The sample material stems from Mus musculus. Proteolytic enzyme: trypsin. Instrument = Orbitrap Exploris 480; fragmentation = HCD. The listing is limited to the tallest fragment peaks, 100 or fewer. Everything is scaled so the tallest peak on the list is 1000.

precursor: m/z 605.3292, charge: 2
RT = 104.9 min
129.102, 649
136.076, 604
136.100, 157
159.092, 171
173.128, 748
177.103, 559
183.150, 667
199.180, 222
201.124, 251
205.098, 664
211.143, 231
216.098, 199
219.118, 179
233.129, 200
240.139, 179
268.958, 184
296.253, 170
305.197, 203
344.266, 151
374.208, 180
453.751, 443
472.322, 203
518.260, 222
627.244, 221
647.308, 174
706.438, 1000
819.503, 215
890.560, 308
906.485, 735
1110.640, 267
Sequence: GFVPGSYLEKL (60%)
Measured neutral mass: 1208.644 Da
Explained peaks: immonium Y 136.076, a2 177.103, b2 205.098, y8++ 453.751, PGSYL internal 518.260, PGSYLE internal 647.308, y8 906.485